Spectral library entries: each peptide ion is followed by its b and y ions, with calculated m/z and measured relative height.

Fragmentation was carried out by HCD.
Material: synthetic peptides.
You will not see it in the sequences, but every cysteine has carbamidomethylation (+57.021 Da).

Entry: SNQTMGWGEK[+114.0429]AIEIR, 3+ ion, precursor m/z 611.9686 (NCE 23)
175.119/9 (y1+)
202.082/45 (b2+)
288.203/16 (y2+)
330.141/18 (b3+)
417.246/28 (y3+)
422.256/24 (y6++)
431.188/14 (b4+)
486.777/8 (y7++)
515.288/45 (y8++)
530.330/34 (y4+)
562.229/5 (b5+)
601.367/38 (y5+)
608.328/16 (y9++)
617.269/4 (b10++)
636.838/72 (y10++)
652.788/5 (b11++)
702.359/63 (y11++)
752.882/100 (y12++)
805.330/6 (b7+)
816.912/74 (y13++)
972.547/3 (y7+)
1029.569/13 (y8+)
1272.670/4 (y10+)

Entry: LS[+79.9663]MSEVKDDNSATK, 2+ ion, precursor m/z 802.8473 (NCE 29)
147.113/32 (y1+)
248.160/47 (y2+)
319.198/10 (y3+)
406.230/10 (y4+)
520.273/27 (y5+)
597.286/34 (y11++)
635.299/22 (y6+)
662.806/40 (y12++)
750.326/59 (y7+)
878.421/100 (y8+)
977.490/50 (y9+)
1106.532/24 (y10+)
1193.564/30 (y11+)

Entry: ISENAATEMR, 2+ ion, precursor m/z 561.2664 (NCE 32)
175.119/15 (y1+)
201.123/40 (b2+)
306.159/42 (y2+)
330.166/3 (b3+)
396.687/2 (y7++)
435.202/19 (y3+)
444.209/4 (b4+)
504.724/2 (y9++)
515.246/7 (b5+)
536.250/64 (y4+)
607.287/100 (y5+)
678.324/54 (y6+)
792.367/72 (y7+)
921.409/57 (y8+)
1008.441/90 (y9+)

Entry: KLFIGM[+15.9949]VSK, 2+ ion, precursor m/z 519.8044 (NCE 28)
147.113/8 (y1+)
234.145/10 (y2+)
242.186/17 (b2+)
333.213/3 (y3+)
353.701/2 (b6++)
389.255/7 (b3+)
399.215/2 (y7++)
446.752/1 (b8++)
480.249/2 (y4+)
537.270/28 (y5+)
559.360/2 (b5+)
650.354/27 (y6+)
706.396/4 (b6+)
797.423/100 (y7+)
805.464/6 (b7+)
892.496/8 (b8+)
910.507/60 (y8+)

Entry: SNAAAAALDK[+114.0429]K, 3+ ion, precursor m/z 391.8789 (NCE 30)
147.113/14 (y1+)
195.129/2 (y2++)
202.082/83 (b2+)
273.119/31 (b3+)
309.184/6 (y4++)
344.156/14 (b4+)
344.703/5 (y5++)
389.251/94 (y2+)
415.194/17 (b5+)
415.740/2 (y7++)
486.231/14 (b6+)
504.278/100 (y3+)
617.362/76 (y4+)
688.399/71 (y5+)
759.436/38 (y6+)
830.473/19 (y7+)
901.510/3 (y8+)

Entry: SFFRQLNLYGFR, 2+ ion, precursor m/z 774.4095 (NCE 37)
175.119/100 (y1+)
235.108/30 (b2+)
322.187/7 (y2+)
379.209/29 (y3+)
382.176/8 (b3+)
447.235/25 (b7++)
538.277/45 (b4+)
542.272/29 (y4+)
583.825/8 (y9++)
655.356/28 (y5+)
657.359/17 (y10++)
666.336/5 (b5+)
769.399/65 (y6+)
779.420/7 (b6+)
882.483/66 (y7+)
893.463/65 (b7+)
1006.547/49 (b8+)
1010.542/77 (y8+)
1169.610/24 (b9+)
1226.632/25 (b10+)

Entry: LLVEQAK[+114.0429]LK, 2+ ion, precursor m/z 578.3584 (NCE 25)
147.113/7 (y1+)
227.175/72 (b2+)
260.197/6 (y2+)
326.244/15 (b3+)
351.219/1 (y5++)
415.740/3 (y6++)
455.286/7 (b4+)
465.274/37 (y7++)
502.335/10 (y3+)
521.816/15 (y8++)
573.372/21 (y4+)
583.345/3 (b5+)
654.382/3 (b6+)
701.430/31 (y5+)
830.473/72 (y6+)
896.520/4 (b7+)
929.541/100 (y7+)
1009.604/6 (b8+)
1042.625/7 (y8+)

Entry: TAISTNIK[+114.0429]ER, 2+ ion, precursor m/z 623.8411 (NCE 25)
173.092/32 (b2+)
175.119/5 (y1+)
286.176/18 (b3+)
304.162/6 (y2+)
373.208/6 (b4+)
437.741/5 (y6++)
481.257/12 (y7++)
537.799/51 (y8++)
546.299/20 (y3+)
573.317/6 (y9++)
588.299/3 (b6+)
659.383/9 (y4+)
701.383/4 (b7+)
773.426/21 (y5+)
874.474/27 (y6+)
943.521/6 (b8+)
961.506/100 (y7+)
1072.563/2 (b9+)
1074.590/22 (y8+)

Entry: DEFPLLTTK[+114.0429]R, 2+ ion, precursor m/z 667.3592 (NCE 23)
175.119/3 (y1+)
245.077/34 (b2+)
392.145/20 (b3+)
417.257/2 (y2+)
471.790/100 (y7++)
489.198/5 (b4+)
518.305/8 (y3+)
545.324/48 (y8++)
602.282/5 (b5+)
609.846/1 (y9++)
619.352/26 (y4+)
715.366/11 (b6+)
732.436/15 (y5+)
816.414/3 (b7+)
845.520/7 (y6+)
942.573/66 (y7+)
1089.641/3 (y8+)